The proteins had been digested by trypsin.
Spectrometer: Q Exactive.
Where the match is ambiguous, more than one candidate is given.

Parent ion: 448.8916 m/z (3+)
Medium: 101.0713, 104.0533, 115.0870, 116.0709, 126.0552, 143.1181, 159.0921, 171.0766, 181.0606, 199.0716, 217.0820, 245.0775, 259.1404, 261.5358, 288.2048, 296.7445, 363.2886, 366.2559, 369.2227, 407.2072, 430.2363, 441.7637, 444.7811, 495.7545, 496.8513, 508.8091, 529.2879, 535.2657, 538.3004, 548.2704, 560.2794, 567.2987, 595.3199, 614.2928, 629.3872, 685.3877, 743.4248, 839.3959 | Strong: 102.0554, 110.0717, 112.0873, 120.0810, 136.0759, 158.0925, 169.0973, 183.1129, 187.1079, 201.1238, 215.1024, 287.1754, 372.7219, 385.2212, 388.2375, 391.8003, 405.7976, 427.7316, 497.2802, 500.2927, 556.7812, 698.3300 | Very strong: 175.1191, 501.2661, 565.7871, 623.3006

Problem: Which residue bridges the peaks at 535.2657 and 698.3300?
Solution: The spacing comes out at 163.0643. That corresponds to tyrosine (Y), residue mass 163.0633.

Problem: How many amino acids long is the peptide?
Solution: The peptide has 10 residues.

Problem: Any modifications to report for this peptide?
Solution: Yes: dimethylation on K5.

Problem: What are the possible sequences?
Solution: VDEFK[Dimethyl]YQMTR
How sure: fairly confident, 90%

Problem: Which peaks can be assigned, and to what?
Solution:
- immonium Q, 101.0713
- immonium E, 102.0554
- immonium M, 104.0533
- immonium R-NH3, 112.0873
- immonium F, 120.0810
- immonium Y, 136.0759
- y1-NH3, 158.0925
- y1, 175.1191
- a2, 187.1079
- b2, 215.1024
- internal-DE-CO, 217.0820
- internal-DE, 245.0775
- y2-NH3, 259.1404
- y3, 407.2072
- y6^2, 427.7316
- y7^2, 501.2661
- y4, 535.2657
- internal-DEFK[Dimethyl], 548.2704
- y8-H2O^2, 556.7812
- y8^2, 565.7871
- internal-FK[Dimethyl]YQ, 595.3199
- y9-H2O^2, 614.2928
- y9^2, 623.3006
- y5, 698.3300